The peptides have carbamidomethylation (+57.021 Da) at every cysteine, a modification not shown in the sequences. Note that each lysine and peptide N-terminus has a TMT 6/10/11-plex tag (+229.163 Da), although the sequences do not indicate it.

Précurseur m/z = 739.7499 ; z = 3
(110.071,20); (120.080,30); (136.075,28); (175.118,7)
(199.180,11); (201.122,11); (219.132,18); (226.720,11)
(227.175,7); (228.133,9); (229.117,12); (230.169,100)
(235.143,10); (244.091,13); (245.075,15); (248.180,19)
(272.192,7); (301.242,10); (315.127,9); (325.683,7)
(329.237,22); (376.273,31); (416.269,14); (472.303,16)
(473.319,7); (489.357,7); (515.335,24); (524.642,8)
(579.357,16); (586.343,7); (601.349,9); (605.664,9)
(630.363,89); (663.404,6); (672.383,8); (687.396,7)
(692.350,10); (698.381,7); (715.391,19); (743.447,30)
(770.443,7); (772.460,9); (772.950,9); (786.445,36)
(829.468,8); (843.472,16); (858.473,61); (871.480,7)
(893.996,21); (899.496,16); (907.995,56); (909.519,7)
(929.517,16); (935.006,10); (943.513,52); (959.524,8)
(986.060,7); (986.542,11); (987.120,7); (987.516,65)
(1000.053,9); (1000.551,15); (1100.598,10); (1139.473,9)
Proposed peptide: VSVDLDELNKNEALLS
Posterior probability: 99%
Competing matches: none
PTMs: only the fixed ones
Elemental formula: C91[13C]8H167N21[15N]2O33
Calculated monoisotopic mass: 2216.2306 Da
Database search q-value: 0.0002
Order not shown by the fragments: N9-K10, L15-S16
Fragment annotation:
199.18: internal-LL-28
201.12: y2-18
219.13: y2
227.18: internal-LL
228.13: internal-LN
229.12: internal-DL
230.17: intact tag
244.09: internal-NE
245.08: internal-DE
301.24: a1
315.13: internal-NEA
329.24: b1
416.27: b2
472.30: internal-NK
515.34: b3
586.34: internal-NKN
601.35: internal-KNE
630.36: b4
672.38: internal-KNEA
715.39: internal-NKNE
743.45: b5
786.45: b10^2+
843.47: b11^2+
858.47: b6
908.00: b12^2+
935.01: b13-17^2+
943.51: b13^2+
959.52: a7
987.52: b7
1000.05: b14^2+
1000.55: b14^2+ iso1
1100.60: b8

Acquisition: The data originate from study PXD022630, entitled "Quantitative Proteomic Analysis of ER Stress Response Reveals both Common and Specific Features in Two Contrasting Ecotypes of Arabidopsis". Organism(s): Arabidopsis thaliana. The protease used was trypsin. Peptides were fragmented with HCD and the spectra were recorded on Q Exactive.